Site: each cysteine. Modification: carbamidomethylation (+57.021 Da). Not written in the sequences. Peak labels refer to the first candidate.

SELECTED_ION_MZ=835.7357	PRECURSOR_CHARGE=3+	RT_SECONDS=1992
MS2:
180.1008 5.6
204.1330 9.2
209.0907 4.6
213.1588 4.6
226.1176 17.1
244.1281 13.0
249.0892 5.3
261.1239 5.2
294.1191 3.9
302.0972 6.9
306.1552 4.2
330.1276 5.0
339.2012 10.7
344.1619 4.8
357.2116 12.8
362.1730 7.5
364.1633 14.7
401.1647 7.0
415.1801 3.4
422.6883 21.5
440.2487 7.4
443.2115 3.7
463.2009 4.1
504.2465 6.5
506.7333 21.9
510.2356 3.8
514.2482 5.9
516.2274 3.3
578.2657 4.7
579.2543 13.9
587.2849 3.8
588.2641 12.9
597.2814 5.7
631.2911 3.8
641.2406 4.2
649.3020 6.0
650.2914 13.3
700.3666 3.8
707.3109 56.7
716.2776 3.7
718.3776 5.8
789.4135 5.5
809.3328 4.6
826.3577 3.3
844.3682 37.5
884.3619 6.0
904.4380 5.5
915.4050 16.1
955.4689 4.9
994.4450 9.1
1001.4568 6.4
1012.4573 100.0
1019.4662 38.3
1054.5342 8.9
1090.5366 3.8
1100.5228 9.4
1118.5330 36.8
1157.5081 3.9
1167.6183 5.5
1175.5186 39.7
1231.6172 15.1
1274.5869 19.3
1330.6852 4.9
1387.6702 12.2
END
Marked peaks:
ion	m/z
y11	1012.4573
y8	707.3109
y12	1175.5186
b9	1019.4662
y9	844.3682
b10	1118.5330
y11++	506.7333
y9++	422.6883
y13	1274.5869
b2-H2O	226.1176
y10	915.4050
b11	1231.6172
y3	364.1633
y6	579.2543
y7	650.2914
b2	244.1281
y12++	588.2641
b3	357.2116
y14	1387.6702
b3-H2O	339.2012
b10-H2O	1100.5228
y2	204.1330
y11-H2O	994.4450
b10-CH4SO	1054.5342
int(IM(ox)T)	362.1730
b4-CH4SO	440.2487
int(ADDV)	401.1647
int(ADD)	302.0972
b4	504.2465
b9-H2O	1001.4568
b6	718.3776
b11-CH4SO	1167.6183
b8	904.4380
b7	789.4135
int(M(ox)T)	249.0892
int(IM(ox))	261.1239
int(DDV)	330.1276
b18-NH3++	955.4689
b12	1330.6852
int(IM(ox)T-H2O)	344.1619
int(VI)	213.1588
int(PAH)	306.1552
y12-H2O	1157.5081
b6-H2O	700.3666
a10	1090.5366
b5-H2O	587.2849
b9++	510.2356
int(DDVI)	443.2115
int(LADD)	415.1801
y9-H2O	826.3577
Top hit: DKIM(ox)TLADDVIVYPAHGAGSACGK
Estimated probability: 99%
Elemental formula: C107H173N29O36S2 | Theoretical neutral mass: 2504.2039 Da | Error: -7.4 ppm | Explained intensity: 91% | Bond coverage: 18 of 23 | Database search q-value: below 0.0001 | Source protein: Beta-lactamase domain protein (Fjoh_4881, A5FA92) | Taxon: Flavobacterium johnsoniae | Observed mass: 2504.185 Da | Residues the ladder does not order: D1-K2, T5-L6, G19-A21, G23-K24

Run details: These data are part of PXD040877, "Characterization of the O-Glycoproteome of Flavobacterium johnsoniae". The origin of the sample is Flavobacterium johnsoniae UW101. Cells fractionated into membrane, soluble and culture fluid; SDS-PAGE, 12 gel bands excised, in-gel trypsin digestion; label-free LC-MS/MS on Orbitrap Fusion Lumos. Experimental condition: strain: UW101; material: soluble fraction; extract: SDS-PAGE gel bands, trypsin digest. Protease used: trypsin. Instrument of acquisition: Orbitrap Fusion Lumos.